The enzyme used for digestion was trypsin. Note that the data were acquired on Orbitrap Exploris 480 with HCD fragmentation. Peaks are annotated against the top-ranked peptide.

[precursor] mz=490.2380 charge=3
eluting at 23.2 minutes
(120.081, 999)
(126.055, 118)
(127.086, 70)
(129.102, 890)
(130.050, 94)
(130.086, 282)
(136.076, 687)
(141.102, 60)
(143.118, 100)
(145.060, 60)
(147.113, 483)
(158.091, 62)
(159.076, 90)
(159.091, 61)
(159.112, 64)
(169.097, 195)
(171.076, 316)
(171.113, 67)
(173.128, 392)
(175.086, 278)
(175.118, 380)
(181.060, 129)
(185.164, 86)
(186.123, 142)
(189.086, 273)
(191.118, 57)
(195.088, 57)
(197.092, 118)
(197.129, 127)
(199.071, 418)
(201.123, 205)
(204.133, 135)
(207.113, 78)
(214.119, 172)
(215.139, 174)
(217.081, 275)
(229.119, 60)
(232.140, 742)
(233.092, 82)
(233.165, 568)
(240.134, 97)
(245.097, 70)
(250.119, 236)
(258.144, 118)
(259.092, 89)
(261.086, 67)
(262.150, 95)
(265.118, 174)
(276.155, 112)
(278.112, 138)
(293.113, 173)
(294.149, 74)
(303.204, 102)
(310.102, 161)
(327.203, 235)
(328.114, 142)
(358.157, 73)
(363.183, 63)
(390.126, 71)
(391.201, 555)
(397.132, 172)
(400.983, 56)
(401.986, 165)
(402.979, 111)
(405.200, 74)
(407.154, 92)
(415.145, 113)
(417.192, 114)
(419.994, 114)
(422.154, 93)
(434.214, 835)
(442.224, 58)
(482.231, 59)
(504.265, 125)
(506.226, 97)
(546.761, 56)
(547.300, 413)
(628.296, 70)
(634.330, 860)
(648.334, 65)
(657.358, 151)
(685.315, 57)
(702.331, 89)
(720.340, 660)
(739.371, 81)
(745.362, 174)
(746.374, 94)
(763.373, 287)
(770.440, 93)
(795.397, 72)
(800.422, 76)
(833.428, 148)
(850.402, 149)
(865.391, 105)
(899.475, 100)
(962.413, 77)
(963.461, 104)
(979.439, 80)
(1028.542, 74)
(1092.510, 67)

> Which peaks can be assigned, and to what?
| m/z | ion |
|---|---|
| 147.113 | y1 |
| 294.149 | y2 |
| 391.201 | y3 |
| 634.330 | y5 |
| 1092.510 | y9 |
| 546.761 | y9++ |
| 628.296 | y10++ |
| 685.315 | y11++ |
| 214.119 | b2 |
| 506.226 | b4 |
| 963.461 | b8 |
| 129.102 | y1-H2O |
| 130.086 | y1-NH3 |
| 327.203 | y3-CH4SO |
| 657.358 | y6-CH4SO |
| 770.440 | y7-CH4SO |
| 197.092 | b2-NH3 |
| 186.123 | a2 |
| 407.154 | int NYE |
| 422.154 | int YEE |
| 136.076 | Y immonium |

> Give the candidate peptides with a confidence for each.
{"VNYEEISKDPM[+15.9949]K": "99%"}
Apparently also in the isolation window: FISEVEEK (2+, m/z 490.75): y2 276.155, y3 405.200, y4 504.265, y6 720.340, y7 833.428